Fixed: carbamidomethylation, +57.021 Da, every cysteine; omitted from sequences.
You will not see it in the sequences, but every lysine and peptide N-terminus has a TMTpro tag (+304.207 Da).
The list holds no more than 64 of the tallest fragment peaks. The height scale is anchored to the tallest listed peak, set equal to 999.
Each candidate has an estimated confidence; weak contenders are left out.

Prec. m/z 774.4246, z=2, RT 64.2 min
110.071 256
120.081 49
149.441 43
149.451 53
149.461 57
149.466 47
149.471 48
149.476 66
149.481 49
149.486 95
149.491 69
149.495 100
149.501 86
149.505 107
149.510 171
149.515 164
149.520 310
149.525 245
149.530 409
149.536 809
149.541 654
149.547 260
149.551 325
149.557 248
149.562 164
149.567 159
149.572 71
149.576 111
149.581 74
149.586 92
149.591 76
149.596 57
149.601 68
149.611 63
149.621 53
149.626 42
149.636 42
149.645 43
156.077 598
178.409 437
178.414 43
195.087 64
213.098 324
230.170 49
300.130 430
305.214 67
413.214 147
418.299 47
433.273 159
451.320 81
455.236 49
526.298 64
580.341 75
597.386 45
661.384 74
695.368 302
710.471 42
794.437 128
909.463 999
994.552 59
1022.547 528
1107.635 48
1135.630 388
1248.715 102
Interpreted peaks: imm H = 110.071, imm F = 120.081, y1 = 156.077, y2-H2O = 195.087, y2 = 213.098, y3 = 300.130, cleaved tag = 305.214, y4 = 413.214, b1 = 433.273, y5 = 526.298, b2 = 580.341, b3 = 695.368, b4 = 794.437, b5 = 909.463, a6 = 994.552, b6 = 1022.547, a7 = 1107.635, b7 = 1135.630, b8 = 1248.715
Sequence: QFDVDILISGH [99%]
Bonds covered: 10 of 10
Taxon: Homo sapiens
Specificity: one end was not made by the enzyme

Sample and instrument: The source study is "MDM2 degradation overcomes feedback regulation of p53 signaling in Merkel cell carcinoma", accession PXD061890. The material is from Homo sapiens. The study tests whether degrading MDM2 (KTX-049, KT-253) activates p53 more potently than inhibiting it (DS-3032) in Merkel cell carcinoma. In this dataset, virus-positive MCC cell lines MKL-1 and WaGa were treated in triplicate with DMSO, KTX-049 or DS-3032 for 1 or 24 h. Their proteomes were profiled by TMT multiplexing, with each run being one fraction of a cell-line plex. For digestion, trypsin was used. Fragmentation was carried out by HCD, with Orbitrap Fusion Lumos as the instrument.